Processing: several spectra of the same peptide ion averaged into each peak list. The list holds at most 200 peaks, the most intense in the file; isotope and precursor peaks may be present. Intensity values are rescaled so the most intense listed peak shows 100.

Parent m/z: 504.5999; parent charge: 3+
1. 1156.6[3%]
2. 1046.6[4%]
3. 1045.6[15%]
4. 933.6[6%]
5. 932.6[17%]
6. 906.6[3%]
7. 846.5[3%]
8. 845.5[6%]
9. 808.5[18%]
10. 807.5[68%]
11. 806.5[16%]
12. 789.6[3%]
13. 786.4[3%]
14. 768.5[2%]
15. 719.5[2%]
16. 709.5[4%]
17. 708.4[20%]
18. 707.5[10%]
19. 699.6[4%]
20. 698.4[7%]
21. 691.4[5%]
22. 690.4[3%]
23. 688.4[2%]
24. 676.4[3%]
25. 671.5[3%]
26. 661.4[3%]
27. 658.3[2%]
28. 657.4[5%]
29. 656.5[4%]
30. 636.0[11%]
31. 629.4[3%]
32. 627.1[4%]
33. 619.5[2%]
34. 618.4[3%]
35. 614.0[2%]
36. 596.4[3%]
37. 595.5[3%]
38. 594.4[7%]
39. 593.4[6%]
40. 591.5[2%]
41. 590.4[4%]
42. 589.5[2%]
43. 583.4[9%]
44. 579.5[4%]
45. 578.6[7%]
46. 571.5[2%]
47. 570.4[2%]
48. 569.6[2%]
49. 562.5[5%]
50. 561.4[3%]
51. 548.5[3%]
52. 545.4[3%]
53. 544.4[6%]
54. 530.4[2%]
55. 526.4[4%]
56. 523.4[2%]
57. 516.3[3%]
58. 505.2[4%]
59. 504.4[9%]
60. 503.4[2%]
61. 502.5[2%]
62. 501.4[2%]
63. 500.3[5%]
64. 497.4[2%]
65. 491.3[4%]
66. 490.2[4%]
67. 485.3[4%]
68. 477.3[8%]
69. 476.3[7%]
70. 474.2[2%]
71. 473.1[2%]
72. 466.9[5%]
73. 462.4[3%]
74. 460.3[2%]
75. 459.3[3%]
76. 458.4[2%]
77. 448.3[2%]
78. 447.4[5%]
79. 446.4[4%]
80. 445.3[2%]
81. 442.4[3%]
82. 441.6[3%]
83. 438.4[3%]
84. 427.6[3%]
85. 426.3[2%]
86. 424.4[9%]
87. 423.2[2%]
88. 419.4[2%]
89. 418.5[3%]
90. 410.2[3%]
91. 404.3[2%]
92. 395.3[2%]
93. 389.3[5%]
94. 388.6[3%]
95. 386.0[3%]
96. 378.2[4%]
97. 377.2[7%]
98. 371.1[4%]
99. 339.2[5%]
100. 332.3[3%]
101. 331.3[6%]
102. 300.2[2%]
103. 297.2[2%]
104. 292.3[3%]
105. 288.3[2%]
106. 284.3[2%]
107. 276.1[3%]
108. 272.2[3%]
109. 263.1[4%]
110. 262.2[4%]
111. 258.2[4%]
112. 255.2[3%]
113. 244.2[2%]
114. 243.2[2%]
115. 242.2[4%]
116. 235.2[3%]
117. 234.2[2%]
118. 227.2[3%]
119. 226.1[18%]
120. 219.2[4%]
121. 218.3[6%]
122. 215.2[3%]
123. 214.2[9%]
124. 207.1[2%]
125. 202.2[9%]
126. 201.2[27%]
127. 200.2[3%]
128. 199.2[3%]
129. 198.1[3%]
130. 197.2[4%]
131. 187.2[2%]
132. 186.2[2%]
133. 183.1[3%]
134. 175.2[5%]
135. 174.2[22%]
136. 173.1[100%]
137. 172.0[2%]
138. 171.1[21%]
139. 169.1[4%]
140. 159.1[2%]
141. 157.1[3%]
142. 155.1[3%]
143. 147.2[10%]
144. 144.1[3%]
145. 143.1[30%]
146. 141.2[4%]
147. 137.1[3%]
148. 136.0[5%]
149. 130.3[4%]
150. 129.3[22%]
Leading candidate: AVAPQLSFDGHLEK
Confidence: high
Calculated monoisotopic mass: 1510.7780 Da; Share of listed intensity explained: 19%; Bonds covered: 12 of 13
Annotated peaks: [(143.1, "a2+"), (171.1, "b2+"), (932.6, "y8+"), (1045.6, "y9+"), (636.0, "y11++"), (147.2, "y1+"), (424.4, "y11+++"), (583.4, "y5+"), (214.2, "a3+"), (698.4, "y6+"), (845.5, "y7+"), (933.6, "y8+ 13C"), (339.2, "b4+"), (389.3, "y3+"), (242.2, "b3+"), (526.4, "y4+"), (1046.6, "y9+ 13C"), (276.1, "y2+"), (846.5, "y7+ 13C")]

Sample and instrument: Origin (species): Zea mays. Fragmentation was done with HCD. Low-resolution MS/MS; allow 0.5 m/z on fragment masses.